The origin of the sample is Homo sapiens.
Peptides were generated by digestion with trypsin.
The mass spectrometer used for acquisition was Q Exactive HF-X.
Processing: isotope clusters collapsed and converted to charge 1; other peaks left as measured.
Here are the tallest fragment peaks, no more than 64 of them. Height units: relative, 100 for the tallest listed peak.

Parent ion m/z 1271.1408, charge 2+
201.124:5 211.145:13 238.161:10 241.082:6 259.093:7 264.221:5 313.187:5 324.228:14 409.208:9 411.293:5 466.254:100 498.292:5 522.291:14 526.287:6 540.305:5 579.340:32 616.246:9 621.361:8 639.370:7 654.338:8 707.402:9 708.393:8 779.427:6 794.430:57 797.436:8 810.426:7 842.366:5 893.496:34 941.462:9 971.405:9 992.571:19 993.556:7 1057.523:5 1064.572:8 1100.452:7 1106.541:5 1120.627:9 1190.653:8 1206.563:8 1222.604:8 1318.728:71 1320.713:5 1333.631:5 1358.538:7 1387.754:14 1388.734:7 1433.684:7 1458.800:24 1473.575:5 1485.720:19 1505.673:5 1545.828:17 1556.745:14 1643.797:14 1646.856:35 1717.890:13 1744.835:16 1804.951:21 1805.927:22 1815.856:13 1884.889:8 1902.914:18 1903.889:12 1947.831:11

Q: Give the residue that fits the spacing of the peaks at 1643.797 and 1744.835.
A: For a gap of 101.038, the match is threonine (T), with residue mass 101.048.

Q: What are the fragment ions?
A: LS internal 201.124, PL internal 211.145, y2 238.161, PLL internal 324.228, y4 466.254, a5 498.292, b5 526.287, y5 579.340, b6-H2O 621.361, b6 639.370, y6 707.402, b7-H2O 708.393, b8-H2O 779.427, y7 794.430, b8 797.436, y8 893.496, y9 992.571, y21-H3PO4^2 1064.572, y10 1120.627, y12 1318.728, y13-H3PO4 1387.754, y14-H3PO4 1458.800, y13 1485.720, y15-H3PO4 1545.828, y14 1556.745, y15 1643.797, y16-H3PO4 1646.856, y17-H3PO4 1717.890, y16 1744.835, y18-H3PO4 1804.951, y17 1815.856, y18-H2O 1884.889, y18 1902.914

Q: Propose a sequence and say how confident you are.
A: VSEPLLSATSAS(+79.97)PTQVVSQLPMGR(+6.02)
Confidence: 0.98

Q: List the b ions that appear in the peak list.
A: b5, b6 and b8.

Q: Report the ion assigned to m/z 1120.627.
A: The signal at m/z 1120.627 corresponds to y10, namely the last 10 residues (QVVSQLPMGR), charge 1+.

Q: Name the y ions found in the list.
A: y2, y4, y5, y6, y7, y8, y9, y10, y12, y13, y14, y15, y16, y17 and y18.